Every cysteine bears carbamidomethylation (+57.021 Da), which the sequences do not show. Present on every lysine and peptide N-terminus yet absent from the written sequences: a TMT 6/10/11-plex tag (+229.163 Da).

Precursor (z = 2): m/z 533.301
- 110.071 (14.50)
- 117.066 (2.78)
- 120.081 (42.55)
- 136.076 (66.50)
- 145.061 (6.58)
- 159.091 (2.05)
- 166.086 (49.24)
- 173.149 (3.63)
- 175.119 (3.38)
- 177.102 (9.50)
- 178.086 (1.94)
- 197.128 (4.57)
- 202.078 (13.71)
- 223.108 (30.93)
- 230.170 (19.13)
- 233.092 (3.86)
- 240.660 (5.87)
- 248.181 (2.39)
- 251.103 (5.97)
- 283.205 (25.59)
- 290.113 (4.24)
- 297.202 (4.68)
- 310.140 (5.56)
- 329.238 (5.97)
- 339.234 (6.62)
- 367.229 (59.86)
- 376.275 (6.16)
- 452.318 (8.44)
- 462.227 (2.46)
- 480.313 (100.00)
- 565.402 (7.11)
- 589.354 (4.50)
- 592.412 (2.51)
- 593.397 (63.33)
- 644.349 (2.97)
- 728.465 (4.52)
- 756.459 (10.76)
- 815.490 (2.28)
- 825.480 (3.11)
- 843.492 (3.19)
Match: HLIYSGF, probability 99%
Molecular formula: C49[13C]4H77N10[15N]O12
Calculated monoisotopic mass: 1064.5858 Da
Intensity explained: 83%
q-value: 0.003
Stretches of unproven order: none
What each peak is: b2 (480.313), immonium Y (136.076), b3 (593.397), b1 (367.229), y1 (166.086), immonium F (120.081), y2 (223.108), intact tag (230.170), immonium H (110.071), b4 (756.459), a2 (452.318), a3 (565.402), a1 (339.234), int(SG) (145.061), int(YS) (251.103), y3 (310.140), a4 (728.465), int(YS-H2O) (233.092), b5 (843.492), b5-H2O (825.480), int(SG-CO) (117.066)

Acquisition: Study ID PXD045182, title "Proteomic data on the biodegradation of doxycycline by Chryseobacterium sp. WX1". Material from Chryseobacterium sp. P567 was analysed. Experimental condition: strain: WX1; material: cells; time: 24 h; medium: doxycycline degradation medium. The proteins had been digested by trypsin. Which instrument and fragmentation? Orbitrap Exploris 480 and HCD.